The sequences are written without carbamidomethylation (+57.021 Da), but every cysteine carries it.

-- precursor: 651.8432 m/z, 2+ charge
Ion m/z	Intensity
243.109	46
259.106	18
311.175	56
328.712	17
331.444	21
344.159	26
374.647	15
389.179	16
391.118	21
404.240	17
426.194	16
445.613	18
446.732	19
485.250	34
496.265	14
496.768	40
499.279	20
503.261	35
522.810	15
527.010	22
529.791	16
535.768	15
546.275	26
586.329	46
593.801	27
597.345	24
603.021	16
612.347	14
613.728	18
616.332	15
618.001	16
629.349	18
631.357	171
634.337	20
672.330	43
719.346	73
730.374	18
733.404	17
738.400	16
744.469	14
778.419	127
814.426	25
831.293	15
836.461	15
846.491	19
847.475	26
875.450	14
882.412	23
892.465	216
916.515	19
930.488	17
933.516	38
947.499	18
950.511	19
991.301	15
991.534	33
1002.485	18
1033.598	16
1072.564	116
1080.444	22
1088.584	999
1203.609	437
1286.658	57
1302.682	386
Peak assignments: 243.109 is y2 +SH; 503.261 is y4 +FL; 631.357 is y5 +K; 778.419 is y6 +F; 892.465 is y7 +N; 446.732 is y7^2+; 991.534 is y8 +V; 496.265 is y8^2+; 1088.584 is y9 +P; 1203.609 is y10 +D; 672.330 is b6; 947.499 is b8 +KF; 485.250 is y4-H2O; 875.450 is y7-NH3; 593.801 is y10-NH3^2+; 930.488 is b8-NH3; 1302.682 is prec; 426.194 is DPVN internal; 586.329 is PVNFK internal; 733.404 is PVNFKF internal
Potential peptides: {"VDPVNFKFLSH": 0.99}
Molecular formula: C62H91N15O16; Monoisotopic mass: 1301.6768 Da; Precursor error: -3.8 ppm; Share of listed intensity explained: 71%; Backbone bonds with an ion: 9 of 10

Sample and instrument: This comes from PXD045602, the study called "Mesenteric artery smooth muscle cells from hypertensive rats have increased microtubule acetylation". The sample derives from Rattus norvegicus. Experimental condition: material: mesenteric artery; extract: anti-acetylated tubulin immunoprecipitation, trypsin and Glu-C digest. Proteins were proteolysed with trypsin. Analysis was carried out on timsTOF Pro. The software merged each recognised isotope cluster into one peak at charge 1.